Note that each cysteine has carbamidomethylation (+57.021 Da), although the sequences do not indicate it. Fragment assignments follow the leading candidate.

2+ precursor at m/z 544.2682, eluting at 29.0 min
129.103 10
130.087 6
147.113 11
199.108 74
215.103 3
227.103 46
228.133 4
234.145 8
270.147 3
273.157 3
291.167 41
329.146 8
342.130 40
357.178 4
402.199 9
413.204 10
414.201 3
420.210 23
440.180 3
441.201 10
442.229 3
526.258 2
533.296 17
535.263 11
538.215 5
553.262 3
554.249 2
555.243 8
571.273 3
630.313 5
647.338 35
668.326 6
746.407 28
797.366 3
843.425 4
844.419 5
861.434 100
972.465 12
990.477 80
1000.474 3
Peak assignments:
- 147.113: y1
- 234.145: y2
- 291.167: y3
- 420.210: y4
- 533.296: y5
- 647.338: y6
- 746.407: y7
- 861.434: y8
- 990.477: y9
- 227.103: b2
- 342.130: b3
- 441.201: b4
- 555.243: b5
- 668.326: b6
- 797.366: b7
- 129.103: y1-H2O
- 130.087: y1-NH3
- 273.157: y3-H2O
- 402.199: y4-H2O
- 630.313: y6-NH3
- 843.425: y8-H2O
- 972.465: y9-H2O
- 538.215: b5-NH3
- 199.108: a2
- 413.204: a4
- 535.263: p-H2O 2+
- 215.103: internal-DV
- 228.133: internal-NL
- 329.146: internal-DVN
- 357.178: internal-NLE
- 414.201: internal-NLEG
- 442.229: internal-DVNL
First choice: PEDVNLEGSK 0.99
Error: +2.3 ppm | Intensity explained: 96% | Protein match: Transmembrane protein 44 (TMEM44, Q2T9K0)

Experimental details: The material is from Homo sapiens. The experiment used HCD for fragmentation.